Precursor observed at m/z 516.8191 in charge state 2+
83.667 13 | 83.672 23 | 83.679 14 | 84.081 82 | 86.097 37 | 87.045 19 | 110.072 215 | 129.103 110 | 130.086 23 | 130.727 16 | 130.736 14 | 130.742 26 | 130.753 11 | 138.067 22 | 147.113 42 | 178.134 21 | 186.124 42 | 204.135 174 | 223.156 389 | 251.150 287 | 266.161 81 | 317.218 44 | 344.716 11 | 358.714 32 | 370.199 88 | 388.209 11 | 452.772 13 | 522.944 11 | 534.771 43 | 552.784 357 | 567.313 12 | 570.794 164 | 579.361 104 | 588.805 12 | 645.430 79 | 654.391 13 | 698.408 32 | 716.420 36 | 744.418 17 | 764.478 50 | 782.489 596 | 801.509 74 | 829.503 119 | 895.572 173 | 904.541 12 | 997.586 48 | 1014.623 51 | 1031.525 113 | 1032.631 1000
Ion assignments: immonium K-NH3 = 84.081, immonium L/I = 86.097, immonium H = 110.072, y1-H2O = 129.103, y1-NH3 = 130.086, y1 = 147.113, y2-H2O = 186.124, y2 = 204.135, a2 = 223.156, b2 = 251.150, internal HK = 266.161, y3 = 317.218, b6^2 = 358.714, b3-H2O = 370.199, b3 = 388.209, y6 = 645.430, b6-H2O = 698.408, b6 = 716.420, y7-H2O = 764.478, y7 = 782.489, a7 = 801.509, b7 = 829.503, y8 = 895.572, precursor = 1032.631
Peptide call: HIHKSLIGK, very high, 99%
PTMs: none
Chemical formula: C47H81N15O11
Precursor mass error: -0.3 ppm
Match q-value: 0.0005

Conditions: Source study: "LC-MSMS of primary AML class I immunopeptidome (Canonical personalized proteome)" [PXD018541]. Source organism: Homo sapiens. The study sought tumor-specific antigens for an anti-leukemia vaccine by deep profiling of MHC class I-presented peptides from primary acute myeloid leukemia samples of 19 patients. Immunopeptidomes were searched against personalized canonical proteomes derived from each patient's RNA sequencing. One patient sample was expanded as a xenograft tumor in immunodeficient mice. The analysis was done without digesting the sample with a protease. Instrument for these spectra: Q Exactive HF.